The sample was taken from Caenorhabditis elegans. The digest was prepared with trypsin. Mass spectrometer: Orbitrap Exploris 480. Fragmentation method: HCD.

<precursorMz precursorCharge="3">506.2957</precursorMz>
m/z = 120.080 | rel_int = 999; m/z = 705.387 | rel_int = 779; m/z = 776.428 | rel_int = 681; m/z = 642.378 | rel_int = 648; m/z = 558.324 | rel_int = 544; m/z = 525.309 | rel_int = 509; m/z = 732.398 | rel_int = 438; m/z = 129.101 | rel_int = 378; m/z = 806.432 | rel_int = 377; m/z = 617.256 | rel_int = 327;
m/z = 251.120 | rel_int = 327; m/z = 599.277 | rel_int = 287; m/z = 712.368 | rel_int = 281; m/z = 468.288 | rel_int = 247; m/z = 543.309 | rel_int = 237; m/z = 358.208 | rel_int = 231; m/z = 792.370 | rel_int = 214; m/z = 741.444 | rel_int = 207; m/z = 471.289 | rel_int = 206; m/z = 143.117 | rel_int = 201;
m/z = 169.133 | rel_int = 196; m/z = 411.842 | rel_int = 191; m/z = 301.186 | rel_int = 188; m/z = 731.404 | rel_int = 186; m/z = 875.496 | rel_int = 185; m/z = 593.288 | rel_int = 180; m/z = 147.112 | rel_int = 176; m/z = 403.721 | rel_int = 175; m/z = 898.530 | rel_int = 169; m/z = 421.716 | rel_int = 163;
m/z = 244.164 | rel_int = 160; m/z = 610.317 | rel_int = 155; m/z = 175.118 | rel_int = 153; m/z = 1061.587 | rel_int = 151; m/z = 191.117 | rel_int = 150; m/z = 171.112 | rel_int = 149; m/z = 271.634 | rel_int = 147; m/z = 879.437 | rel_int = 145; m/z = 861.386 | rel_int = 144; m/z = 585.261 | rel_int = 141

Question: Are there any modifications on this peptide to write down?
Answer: No, there is none to report.

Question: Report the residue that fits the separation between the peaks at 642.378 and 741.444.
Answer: A difference of 99.066 is observed; it matches valine (V), residue mass 99.068.

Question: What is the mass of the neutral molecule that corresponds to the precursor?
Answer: From (m/z − 1.00728) × 3 we get 1515.865 Da.

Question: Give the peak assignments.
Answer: 147.112 = y(1) | 244.164 = y(2) | 301.186 = y(3) | 358.208 = y(4) | 471.289 = y(5) | 558.324 = y(6) | 705.387 = y(7) | 776.428 = y(8) | 875.496 = y(9) | 543.309 = b(5) | 642.378 = b(6) | 741.444 = b(7) | 129.101 = y(1)-H2O | 525.309 = b(5)-H2O | 143.117 = internal VA-CO | 171.112 = internal VA | 120.080 = imm. F

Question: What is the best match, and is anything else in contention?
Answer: KLATEVVAFSLGGPK
Conf.: 0.99

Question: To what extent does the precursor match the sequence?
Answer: That is an error of -0.5 ppm, since the calculated m/z is 506.2960.

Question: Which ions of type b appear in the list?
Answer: b5, b6 and b7.